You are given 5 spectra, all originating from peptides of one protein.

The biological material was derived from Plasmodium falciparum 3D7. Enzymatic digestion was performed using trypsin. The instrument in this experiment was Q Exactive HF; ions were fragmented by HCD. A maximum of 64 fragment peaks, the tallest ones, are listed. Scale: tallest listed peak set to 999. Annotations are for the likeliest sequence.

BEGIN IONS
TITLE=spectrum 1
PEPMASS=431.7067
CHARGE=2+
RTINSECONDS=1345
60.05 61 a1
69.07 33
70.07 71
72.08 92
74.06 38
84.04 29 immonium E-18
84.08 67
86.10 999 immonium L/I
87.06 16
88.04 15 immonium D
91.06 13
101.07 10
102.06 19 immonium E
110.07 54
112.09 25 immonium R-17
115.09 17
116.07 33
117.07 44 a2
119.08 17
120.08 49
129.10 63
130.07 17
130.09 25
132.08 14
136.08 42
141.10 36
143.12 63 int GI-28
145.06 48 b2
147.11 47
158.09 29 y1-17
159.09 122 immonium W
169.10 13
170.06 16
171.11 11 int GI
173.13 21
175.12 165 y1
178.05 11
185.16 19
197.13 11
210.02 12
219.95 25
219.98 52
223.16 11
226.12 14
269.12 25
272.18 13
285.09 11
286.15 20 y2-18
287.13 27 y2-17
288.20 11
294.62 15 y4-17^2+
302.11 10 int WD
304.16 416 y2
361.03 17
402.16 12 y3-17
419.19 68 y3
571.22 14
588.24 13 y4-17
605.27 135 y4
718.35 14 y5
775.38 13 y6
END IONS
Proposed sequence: SGIWDER (99%)

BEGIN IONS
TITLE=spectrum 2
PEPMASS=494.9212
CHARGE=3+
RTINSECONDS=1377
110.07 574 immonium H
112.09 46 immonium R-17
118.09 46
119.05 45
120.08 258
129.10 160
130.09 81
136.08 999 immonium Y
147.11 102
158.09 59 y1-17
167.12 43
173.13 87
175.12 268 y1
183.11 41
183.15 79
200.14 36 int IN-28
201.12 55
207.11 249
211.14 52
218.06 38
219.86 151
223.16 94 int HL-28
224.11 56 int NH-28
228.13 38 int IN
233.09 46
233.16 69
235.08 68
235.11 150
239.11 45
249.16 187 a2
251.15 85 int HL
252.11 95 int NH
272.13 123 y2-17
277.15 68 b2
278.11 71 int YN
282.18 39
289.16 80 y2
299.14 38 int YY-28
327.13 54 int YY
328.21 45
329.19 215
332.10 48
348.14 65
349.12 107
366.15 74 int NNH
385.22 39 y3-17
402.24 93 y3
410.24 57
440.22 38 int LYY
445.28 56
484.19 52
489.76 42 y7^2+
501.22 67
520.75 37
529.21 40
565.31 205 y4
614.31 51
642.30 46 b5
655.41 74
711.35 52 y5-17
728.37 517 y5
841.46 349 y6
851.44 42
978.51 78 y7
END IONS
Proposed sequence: IYNNHLYYINR (99%)

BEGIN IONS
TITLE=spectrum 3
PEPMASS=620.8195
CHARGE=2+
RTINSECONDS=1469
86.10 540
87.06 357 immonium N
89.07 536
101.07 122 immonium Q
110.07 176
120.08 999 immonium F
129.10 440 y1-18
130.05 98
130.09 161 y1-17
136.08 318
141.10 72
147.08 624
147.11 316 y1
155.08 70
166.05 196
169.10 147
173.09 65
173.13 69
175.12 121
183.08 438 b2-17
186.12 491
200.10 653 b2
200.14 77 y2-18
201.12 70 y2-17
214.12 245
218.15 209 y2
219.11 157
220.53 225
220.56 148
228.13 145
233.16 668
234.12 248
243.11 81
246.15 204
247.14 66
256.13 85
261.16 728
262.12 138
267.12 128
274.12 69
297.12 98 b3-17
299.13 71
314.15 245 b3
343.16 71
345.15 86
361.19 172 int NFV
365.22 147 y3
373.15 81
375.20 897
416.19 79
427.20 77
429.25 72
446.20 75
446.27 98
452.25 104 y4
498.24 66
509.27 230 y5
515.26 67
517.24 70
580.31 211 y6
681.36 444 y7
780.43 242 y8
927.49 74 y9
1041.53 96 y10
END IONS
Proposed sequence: AQNFVTAGSFAK (99%)

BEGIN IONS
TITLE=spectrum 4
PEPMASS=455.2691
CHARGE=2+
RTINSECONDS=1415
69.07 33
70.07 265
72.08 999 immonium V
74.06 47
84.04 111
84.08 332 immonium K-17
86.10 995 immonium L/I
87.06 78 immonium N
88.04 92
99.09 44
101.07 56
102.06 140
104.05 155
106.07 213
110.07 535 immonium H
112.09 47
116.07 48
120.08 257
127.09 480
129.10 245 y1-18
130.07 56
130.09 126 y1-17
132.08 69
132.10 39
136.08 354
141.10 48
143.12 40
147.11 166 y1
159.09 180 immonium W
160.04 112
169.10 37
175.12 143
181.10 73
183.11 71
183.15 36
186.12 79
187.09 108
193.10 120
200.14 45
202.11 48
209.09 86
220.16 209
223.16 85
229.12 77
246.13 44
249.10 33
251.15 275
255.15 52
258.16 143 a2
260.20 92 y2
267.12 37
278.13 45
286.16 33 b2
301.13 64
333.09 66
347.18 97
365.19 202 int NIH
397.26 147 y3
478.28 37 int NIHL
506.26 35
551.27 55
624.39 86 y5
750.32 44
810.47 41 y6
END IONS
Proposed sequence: VWNIHLK (98%)

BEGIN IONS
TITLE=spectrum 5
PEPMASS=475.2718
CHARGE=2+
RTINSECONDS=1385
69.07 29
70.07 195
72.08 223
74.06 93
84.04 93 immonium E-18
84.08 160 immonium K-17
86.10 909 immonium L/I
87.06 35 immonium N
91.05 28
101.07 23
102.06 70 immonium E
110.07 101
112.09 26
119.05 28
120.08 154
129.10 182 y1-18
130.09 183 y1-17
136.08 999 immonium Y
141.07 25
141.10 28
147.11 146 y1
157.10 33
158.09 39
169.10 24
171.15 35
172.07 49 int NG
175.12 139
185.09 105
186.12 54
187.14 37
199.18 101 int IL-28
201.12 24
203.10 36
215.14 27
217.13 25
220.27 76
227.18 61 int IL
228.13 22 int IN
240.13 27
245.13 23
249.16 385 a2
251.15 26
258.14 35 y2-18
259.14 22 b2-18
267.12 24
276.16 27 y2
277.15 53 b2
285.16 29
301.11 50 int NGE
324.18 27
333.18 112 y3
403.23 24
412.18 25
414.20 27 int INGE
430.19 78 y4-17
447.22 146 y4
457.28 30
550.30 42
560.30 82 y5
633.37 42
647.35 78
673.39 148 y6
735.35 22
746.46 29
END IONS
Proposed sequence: YILINGEK (99%)

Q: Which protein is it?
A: Coatomer alpha subunit, putative (PF3D7_0606700, C6KSR5).